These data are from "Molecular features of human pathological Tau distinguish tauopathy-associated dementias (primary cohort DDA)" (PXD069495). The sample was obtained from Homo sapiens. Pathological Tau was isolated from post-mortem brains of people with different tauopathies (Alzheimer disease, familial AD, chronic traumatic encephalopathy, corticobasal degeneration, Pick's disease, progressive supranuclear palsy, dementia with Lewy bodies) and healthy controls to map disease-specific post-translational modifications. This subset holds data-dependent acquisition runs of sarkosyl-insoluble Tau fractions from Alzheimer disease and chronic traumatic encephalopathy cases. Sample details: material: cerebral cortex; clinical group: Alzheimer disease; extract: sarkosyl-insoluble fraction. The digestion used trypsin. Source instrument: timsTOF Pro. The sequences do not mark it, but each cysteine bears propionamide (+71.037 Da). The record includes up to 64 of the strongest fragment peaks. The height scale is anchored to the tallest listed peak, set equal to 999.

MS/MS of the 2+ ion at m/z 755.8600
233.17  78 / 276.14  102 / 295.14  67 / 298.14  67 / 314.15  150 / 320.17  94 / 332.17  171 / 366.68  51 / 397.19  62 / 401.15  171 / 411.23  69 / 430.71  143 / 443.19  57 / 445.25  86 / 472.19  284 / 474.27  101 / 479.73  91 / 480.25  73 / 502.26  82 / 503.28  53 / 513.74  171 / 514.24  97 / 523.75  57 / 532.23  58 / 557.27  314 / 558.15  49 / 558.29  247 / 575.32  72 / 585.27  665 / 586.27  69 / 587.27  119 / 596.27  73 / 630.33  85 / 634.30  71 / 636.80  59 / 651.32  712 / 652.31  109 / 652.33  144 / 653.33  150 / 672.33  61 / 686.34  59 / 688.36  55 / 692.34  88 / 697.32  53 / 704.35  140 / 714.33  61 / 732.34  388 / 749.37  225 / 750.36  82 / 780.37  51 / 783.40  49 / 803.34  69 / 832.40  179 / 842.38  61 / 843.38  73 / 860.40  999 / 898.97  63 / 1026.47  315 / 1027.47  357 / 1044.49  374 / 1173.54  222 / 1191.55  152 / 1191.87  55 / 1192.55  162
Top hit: CPEALFQPSFLGM, 98%
Modified residues: only the fixed ones
Theoretical neutral mass: 1509.6996 Da
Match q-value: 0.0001
Specificity: one end was not made by the enzyme
Residues whose order the peaks leave open: C1-E3, P8-S9, L11-M13
Peak labels:
233.17  78 ? / 276.14  102 int(FQ) / 295.14  67 ? / 298.14  67 int(PEA) / 314.15  150 ? / 320.17  94 y(3) / 332.17  171 ? / 366.68  51 ? / 397.19  62 ? / 401.15  171 b(3) / 411.23  69 int(PEAL) / 430.71  143 ? / 443.19  57 ? / 445.25  86 int(PSFL) / 472.19  284 b(4) / 474.27  101 ? / 479.73  91 ? / 480.25  73 ? / 502.26  82 ? / 503.28  53 ? / 513.74  171 ? / 514.24  97 ? / 523.75  57 ? / 532.23  58 ? / 557.27  314 ? / 558.15  49 ? / 558.29  247 ? / 575.32  72 ? / 585.27  665 b(5) / 586.27  69 ? / 587.27  119 ? / 596.27  73 ? / 630.33  85 ? / 634.30  71 ? / 636.80  59 ? / 651.32  712 y(6) / 652.31  109 ? / 652.33  144 ? / 653.33  150 ? / 672.33  61 ? / 686.34  59 ? / 688.36  55 ? / 692.34  88 ? / 697.32  53 ? / 704.35  140 a(6) / 714.33  61 b(6)-H2O / 732.34  388 b(6) / 749.37  225 ? / 750.36  82 ? / 780.37  51 ? / 783.40  49 ? / 803.34  69 ? / 832.40  179 a(7) / 842.38  61 b(7)-H2O / 843.38  73 b(7)-NH3 / 860.40  999 b(7) / 898.97  63 ? / 1026.47  315 b(9)-H2O / 1027.47  357 b(9)-NH3 / 1044.49  374 b(9) / 1173.54  222 b(10)-H2O / 1191.55  152 b(10) / 1191.87  55 ? / 1192.55  162 b(10) iso1